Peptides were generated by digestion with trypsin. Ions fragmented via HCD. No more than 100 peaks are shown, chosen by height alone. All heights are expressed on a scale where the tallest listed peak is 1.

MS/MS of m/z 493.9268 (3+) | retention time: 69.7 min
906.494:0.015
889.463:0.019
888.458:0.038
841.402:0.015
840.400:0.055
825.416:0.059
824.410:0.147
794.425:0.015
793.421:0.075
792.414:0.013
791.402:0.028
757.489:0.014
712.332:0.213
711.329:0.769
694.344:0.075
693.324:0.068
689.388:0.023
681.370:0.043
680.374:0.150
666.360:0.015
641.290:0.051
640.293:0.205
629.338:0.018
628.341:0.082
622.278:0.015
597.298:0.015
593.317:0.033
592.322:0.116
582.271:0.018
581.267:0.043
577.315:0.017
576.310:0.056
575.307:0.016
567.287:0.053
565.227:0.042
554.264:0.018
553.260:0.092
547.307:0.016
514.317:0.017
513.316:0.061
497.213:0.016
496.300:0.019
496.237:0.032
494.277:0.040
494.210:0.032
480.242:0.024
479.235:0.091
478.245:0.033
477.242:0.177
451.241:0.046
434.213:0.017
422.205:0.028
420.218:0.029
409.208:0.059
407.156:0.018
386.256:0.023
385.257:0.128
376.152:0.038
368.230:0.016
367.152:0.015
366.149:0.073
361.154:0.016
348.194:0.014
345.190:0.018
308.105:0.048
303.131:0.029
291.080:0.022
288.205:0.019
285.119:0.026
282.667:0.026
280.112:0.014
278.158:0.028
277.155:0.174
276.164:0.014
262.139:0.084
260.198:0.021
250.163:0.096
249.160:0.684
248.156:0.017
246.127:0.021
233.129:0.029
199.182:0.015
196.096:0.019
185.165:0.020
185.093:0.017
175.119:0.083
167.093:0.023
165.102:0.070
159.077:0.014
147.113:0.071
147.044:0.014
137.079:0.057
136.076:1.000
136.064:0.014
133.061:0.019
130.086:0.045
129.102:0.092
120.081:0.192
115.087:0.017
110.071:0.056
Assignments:
y(1) +R 175.119
y(2) +L 288.205
y(3) +P 385.257
y(4) +Q 513.316
y(5) +D 628.341
y(6) +Y 791.402
y(7) +P 888.458
b(4) 366.149
b(5) +I 479.235
b(6) +L 592.322
b(7) 2+ +P 345.190
y(3)-NH3 368.230
a(5) 451.241
int. PYD 376.152
int. YDQ 407.156
imm H 110.071
imm Y 136.076
imm Y isotope 137.079
b(4) isotope 367.152
y(3) isotope 386.256
b(5) isotope 480.242
y(4) isotope 514.317
y(7) isotope 889.463
ID: [Carbamidomethyl]-GGGHILPYDQPLR [toss-up]; GGGH[Carbamidomethyl]ILPYDQPLR [long shot]
The fragments leave the site open.